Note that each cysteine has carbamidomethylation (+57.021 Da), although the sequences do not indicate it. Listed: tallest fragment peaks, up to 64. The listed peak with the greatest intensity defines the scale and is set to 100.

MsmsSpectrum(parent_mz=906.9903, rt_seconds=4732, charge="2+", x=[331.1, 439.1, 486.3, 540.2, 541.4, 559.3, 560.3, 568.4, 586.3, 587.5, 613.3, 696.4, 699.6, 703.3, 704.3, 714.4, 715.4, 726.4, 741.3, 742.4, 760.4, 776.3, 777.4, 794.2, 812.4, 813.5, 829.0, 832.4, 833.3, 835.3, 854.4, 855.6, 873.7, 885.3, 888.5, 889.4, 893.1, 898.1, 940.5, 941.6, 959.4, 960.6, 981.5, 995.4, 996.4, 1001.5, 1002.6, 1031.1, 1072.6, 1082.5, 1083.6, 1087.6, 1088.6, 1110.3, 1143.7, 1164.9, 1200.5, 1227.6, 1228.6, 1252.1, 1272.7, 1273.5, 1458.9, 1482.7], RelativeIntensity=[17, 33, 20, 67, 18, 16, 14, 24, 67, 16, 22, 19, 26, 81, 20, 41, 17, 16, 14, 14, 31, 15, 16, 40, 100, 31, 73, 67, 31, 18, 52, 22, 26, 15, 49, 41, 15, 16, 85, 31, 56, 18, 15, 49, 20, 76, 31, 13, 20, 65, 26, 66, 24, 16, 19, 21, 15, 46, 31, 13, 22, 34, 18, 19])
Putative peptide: KLIGEEALFPEPGTPSK
Reliability: firm, 99%
Lower-ranked matches: n/a
PTMs: none
Molecular formula: C83H133N19O26
Intensity explained: 32%
Cleavages seen: 7 of 16
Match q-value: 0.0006
From protein: Gamma-glutamyltranspeptidase/glutathione hydrolase (HNR31_001270, A0A7V9Z5W5)
Residues: 337-353
Protein's organism: Thermaerobacillus caldiproteolyticus
Measured neutral mass: 1811.966 Da
Annotation:
331.1 → y3
586.3 → y6
741.3 → b7
777.4 → y15-H2O 2+
812.4 → y8
813.5 → y8 isotope
854.4 → b8
855.6 → b8 isotope
898.1 → precursor-H2O 2+
959.4 → y9
960.6 → y9 isotope
1001.5 → b9
1002.6 → b9 isotope
1072.6 → y10
1143.7 → y11
1227.6 → b11
1228.6 → b11 isotope
1272.7 → y12
1482.7 → b14

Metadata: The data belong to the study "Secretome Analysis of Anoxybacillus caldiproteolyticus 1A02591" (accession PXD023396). Sample species: Thermaerobacillus caldiproteolyticus. Conditions of this sample: strain: 1A02591; material: culture supernatant (secretome); medium: casein medium (0.3% casein, 0.2% yeast extract, artificial seawater, pH 7.5); time: 12 h growth at 55°C; extract: TCA/acetone precipitated proteins, trypsin digest; genome: JAEILW000000000. Proteolysis: trypsin. MS2 spectra: CID, acquired on LTQ Orbitrap Elite. Low-resolution MS/MS; allow 0.5 m/z on fragment masses.